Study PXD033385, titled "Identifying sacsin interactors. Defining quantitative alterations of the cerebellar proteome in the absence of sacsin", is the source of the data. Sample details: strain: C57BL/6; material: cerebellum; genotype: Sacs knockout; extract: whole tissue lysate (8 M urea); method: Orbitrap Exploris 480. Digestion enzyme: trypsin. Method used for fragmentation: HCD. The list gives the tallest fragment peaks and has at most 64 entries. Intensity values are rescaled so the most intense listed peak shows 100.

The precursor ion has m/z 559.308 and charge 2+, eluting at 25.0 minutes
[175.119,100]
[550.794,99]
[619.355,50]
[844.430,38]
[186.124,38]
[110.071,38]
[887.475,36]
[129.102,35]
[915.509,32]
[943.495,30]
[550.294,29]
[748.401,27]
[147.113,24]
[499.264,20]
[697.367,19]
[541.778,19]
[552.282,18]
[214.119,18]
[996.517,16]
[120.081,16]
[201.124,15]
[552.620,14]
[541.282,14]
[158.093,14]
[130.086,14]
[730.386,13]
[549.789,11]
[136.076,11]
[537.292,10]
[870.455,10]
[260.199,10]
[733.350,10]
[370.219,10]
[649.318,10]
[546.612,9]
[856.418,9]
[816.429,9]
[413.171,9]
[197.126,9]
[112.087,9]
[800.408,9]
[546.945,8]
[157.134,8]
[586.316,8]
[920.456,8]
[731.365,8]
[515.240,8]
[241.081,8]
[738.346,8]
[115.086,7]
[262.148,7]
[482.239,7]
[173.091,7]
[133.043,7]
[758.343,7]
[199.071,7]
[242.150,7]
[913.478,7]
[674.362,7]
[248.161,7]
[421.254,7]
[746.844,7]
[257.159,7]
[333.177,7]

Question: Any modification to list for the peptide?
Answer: No modifications to list.

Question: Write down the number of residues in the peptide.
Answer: The peptide is 9 residues long.

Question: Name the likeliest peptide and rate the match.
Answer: NVREPTFVR
Confidence: 0.99

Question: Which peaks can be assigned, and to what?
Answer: 112.09 Imm-R-NH3 | 120.08 Imm-F | 158.09 y1-NH3 | 175.12 y1 | 186.12 a2 | 214.12 b2 | 257.16 y2-NH3 | 370.22 b3 | 421.25 y3 | 482.24 b4-NH3 | 499.26 b4 | 550.79 prec-NH3++ | 619.36 y5 | 697.37 b6 | 730.39 y6-H2O | 731.37 y6-NH3 | 748.40 y6 | 844.43 b7 | 887.48 y7-NH3 | 915.51 a8 | 943.50 b8

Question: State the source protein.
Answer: Diacylglycerol kinase zeta (DGKZ, Q13574, Homo sapiens), residues 163 to 171; the same sequence is also encoded elsewhere (other genes: 1).